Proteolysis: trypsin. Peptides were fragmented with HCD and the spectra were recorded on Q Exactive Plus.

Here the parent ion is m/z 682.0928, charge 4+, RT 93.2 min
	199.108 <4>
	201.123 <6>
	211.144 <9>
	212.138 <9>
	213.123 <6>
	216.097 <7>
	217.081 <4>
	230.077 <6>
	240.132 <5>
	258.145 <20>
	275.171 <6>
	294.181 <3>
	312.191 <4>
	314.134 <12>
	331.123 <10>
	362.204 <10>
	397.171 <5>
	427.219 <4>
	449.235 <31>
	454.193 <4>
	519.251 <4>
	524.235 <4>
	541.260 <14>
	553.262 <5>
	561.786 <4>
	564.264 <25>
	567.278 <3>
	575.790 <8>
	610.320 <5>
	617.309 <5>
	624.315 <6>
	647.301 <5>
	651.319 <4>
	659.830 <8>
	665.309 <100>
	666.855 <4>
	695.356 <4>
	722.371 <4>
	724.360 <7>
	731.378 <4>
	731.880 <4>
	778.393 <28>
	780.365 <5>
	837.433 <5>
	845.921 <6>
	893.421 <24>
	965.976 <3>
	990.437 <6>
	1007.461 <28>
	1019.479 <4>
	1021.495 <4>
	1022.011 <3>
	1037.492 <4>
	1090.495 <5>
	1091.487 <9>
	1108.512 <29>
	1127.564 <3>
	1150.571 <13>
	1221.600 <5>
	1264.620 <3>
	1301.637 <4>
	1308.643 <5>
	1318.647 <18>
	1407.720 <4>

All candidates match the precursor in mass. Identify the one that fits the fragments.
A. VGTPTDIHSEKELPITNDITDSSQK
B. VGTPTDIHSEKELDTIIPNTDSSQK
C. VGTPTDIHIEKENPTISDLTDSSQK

(A)
Matched b and y ions stand at 17 for A, 12 for B and 9 for C.

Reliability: 99%
Fragment annotation: y6 665.309, y4 449.235, y10 1108.512, y7 778.393, y9 1007.461, y5 564.264, y8 893.421, b3 258.145, y12 1318.647, int. PITND 541.260, int. PTD 314.134, int. TND 331.123, y3 362.204, int. LP 211.144, y10-NH3 1091.487, y12 2+ 659.830, int. TN 216.097, y2 275.171, y9-NH3 990.437, int. ND 230.077, b6-H2O 553.262, y11 1221.600, y10-H2O 1090.495, y6-H2O 647.301, b3-H2O 240.132, b13 1407.720, b10-H2O 1019.479, b10 1037.492, int. TP 199.108, y12-NH3 2+ 651.319, int. PTDI 427.219, int. PIT 312.191, b13-H2O 2+ 695.356, b10 2+ 519.251, int. TD 217.081, y18 2+ 1021.495, int. PIT-H2O 294.181, b18-NH3 2+ 965.976, b19-H2O 2+ 1022.011